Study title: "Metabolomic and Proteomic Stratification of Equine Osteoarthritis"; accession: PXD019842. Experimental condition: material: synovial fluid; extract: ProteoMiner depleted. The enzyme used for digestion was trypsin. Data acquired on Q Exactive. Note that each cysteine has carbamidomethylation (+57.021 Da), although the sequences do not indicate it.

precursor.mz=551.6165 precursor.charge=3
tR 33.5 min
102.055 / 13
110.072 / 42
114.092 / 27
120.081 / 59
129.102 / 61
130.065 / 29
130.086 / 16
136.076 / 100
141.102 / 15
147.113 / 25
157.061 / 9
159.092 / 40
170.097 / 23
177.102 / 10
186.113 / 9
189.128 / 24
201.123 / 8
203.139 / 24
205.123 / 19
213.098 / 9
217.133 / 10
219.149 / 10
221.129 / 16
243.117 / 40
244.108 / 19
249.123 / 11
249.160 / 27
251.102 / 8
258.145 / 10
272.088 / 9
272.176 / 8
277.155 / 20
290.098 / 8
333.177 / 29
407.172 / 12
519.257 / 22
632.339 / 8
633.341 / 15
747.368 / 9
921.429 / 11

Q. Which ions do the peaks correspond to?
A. 147.113: y1 +K; 333.177: y3 +GE; 519.257: y4 +W; 632.339: y5 +L; 747.368: y6 +D; 921.429: y8 +SS; 277.155: b2 +YL; 633.341: b5 +IWG; 129.102: y1-H2O; 130.086: y1-NH3; 258.145: y2-H2O; 249.160: a2; 272.088: SSD-H2O internal; 290.098: SSD internal; 102.055: immonium E; 136.076: immonium Y; 159.092: immonium W

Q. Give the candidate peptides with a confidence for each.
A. YLIWGVSSDLWGEK [near certain]

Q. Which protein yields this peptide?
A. Complement C3 (C3, A0A9L0RG95), residues 1675 to 1688.